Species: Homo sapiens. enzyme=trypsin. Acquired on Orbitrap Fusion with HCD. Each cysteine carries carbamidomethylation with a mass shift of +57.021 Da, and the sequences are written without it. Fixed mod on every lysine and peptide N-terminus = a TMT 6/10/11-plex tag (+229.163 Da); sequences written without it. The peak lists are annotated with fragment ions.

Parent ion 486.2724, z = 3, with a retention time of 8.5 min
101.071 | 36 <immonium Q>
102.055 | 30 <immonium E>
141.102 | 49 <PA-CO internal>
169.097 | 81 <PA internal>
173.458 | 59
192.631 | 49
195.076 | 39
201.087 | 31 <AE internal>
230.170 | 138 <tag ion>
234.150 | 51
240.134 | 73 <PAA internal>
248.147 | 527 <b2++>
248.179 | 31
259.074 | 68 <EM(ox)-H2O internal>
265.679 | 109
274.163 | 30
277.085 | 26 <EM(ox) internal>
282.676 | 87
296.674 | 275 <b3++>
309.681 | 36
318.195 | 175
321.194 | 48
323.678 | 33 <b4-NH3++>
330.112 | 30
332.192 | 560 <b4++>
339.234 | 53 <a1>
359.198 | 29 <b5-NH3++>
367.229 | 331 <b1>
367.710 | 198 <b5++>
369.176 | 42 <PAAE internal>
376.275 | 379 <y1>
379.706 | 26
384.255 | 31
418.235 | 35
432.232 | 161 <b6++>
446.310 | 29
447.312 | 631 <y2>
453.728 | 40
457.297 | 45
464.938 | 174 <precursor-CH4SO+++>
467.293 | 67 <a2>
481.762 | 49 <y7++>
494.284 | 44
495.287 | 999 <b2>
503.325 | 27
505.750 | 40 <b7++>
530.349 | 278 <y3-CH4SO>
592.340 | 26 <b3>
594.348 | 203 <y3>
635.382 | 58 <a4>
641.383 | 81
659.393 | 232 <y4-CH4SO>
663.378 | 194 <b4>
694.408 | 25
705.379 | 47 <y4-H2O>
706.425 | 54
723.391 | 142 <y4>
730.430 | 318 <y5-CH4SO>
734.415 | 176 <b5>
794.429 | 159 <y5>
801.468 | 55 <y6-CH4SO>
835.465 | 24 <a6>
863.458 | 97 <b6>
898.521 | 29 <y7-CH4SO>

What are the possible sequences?
HQPAAEM(ox)AK (prob. 0.99)

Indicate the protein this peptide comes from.
Protein SPMIP9 (SPMIP9, Q96LM6), residues 140 to 148.